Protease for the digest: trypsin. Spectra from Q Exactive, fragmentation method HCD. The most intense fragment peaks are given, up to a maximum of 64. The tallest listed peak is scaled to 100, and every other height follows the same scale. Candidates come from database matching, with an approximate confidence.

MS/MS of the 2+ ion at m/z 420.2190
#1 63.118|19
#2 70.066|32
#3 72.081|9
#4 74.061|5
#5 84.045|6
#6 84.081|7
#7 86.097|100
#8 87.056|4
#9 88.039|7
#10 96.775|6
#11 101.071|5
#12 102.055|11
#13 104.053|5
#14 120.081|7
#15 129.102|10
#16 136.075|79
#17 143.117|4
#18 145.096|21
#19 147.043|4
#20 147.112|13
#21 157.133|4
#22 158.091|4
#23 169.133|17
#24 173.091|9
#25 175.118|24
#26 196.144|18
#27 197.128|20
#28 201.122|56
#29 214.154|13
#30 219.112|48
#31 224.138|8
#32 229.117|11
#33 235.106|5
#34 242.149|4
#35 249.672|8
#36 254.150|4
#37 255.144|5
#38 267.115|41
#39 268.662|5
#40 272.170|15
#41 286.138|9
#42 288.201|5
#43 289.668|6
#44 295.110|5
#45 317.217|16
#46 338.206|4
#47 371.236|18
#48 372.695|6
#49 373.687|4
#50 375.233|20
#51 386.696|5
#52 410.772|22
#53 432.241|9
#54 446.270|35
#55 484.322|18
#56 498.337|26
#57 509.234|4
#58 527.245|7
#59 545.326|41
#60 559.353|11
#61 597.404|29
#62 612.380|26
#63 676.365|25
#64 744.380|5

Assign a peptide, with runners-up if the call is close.
YMLDGLK - 99%

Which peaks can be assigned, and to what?
imm(L/I): 86.097
imm(Y): 136.075
a2: 267.115
y5: 545.326
y6: 676.365
y3: 317.217
y1: 147.112
y1-H2O: 129.102
y4: 432.241
int LDG: 286.138
imm(K-NH3): 84.081
imm(D): 88.039
b2: 295.110
imm(M): 104.053